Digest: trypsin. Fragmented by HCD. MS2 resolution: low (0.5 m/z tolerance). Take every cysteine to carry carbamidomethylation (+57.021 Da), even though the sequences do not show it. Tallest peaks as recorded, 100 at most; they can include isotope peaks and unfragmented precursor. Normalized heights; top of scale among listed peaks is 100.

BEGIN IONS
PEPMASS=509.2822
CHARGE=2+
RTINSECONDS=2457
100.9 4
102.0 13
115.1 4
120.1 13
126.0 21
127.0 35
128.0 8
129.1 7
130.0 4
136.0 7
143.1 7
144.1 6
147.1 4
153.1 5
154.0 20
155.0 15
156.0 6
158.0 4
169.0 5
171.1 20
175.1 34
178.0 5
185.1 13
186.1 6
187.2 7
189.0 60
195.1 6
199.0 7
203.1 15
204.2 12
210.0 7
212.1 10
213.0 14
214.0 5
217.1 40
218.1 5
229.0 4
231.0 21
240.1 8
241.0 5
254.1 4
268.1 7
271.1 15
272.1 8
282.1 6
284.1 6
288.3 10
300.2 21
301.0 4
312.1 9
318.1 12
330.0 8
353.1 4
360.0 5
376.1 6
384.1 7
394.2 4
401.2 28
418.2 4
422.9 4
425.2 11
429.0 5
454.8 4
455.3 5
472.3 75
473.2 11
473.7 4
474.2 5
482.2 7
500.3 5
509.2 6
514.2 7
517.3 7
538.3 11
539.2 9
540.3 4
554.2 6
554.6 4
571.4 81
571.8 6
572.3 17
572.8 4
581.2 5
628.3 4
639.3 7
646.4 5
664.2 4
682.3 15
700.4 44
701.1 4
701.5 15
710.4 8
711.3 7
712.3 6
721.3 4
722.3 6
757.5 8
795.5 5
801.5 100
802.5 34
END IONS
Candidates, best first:
1. SETEVALIR (very high, 99%)
Modified residues: none; Molecular formula: C43H76N12O16; Precursor mass error: -0.4 ppm; Share of listed intensity explained: 47%; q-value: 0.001; Specificity: one end was not made by the enzyme
Assigned peaks:
y1-NH3 158.0
y1 175.1
a2 189.0
b2-H2O 199.0
b2 217.1
y2-NH3 271.1
y2 288.3
b3-H2O 300.2
b3 318.1
y3 401.2
y4-NH3 455.3
y4 472.3
y4 isotope 473.2
y5 571.4
y6 700.4
y7 801.5
y7 isotope 802.5